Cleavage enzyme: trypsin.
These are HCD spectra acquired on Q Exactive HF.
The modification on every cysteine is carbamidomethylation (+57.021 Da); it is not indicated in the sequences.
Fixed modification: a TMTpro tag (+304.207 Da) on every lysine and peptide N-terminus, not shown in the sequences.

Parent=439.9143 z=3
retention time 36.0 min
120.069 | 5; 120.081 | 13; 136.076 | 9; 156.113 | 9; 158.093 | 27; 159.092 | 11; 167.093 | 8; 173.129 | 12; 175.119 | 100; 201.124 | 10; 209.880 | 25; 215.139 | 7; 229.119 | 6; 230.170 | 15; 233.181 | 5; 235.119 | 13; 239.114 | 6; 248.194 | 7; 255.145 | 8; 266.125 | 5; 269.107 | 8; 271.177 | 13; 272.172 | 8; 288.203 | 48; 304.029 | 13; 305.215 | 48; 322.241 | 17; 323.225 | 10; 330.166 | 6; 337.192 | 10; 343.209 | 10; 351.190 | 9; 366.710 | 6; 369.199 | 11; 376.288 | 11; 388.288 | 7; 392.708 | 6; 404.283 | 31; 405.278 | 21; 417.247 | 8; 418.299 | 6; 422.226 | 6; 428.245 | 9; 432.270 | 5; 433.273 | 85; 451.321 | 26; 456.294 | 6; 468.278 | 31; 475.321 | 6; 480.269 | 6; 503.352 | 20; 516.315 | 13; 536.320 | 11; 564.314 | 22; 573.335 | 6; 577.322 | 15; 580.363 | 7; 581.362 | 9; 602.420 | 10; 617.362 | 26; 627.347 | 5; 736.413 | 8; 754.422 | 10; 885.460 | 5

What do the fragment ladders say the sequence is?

Precursor record: m/z 439.9143 | charge 3+ | neutral mass 1316.721 Da.

y ladder as read from the C-terminus, with water plus a proton (19.018) as the base:
y1 175.119: +156.101 = R
y2 288.203: +113.084 = L/I
y3 417.247: +129.044 = E
y4 516.315: +99.068 = V
y5 617.362: +101.047 = T
y6 754.422: +137.060 = H
y7 885.460: +131.038 = M
Beyond the last y ion, up to the whole peptide (MH+): 432.27 = Q with the terminal +304.21

b ions in order from the N-terminus, measured from a proton (1.007):
b1 433.273: +432.266 = Q with the terminal +304.21
b2 564.314: +131.041 = M

The peptide matched here is QMHTVELR; its mass is calculated as 1316.720 Da. The steps do not tell L from I, so the letters chosen there are not shown by the ladders.

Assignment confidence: firm
Assigned peaks: 158.093 is y1-NH3+, 173.129 is internal TV-CO, 175.119 is y1+, 201.124 is internal TV, 229.119 is internal VE, 239.114 is internal HT, 269.107 is internal MH, 271.177 is y2-NH3+, 288.203 is y2+, 305.215 is tag ion, 330.166 is internal TVE, 351.190 is b3++, 369.199 is y6-NH3++, 392.708 is b4-H2O++, 405.278 is a1+, 417.247 is y3+, 433.273 is b1+, 516.315 is y4+, 536.320 is a2+, 564.314 is b2+, 617.362 is y5+, 736.413 is y6-H2O+, 754.422 is y6+, 885.460 is y7+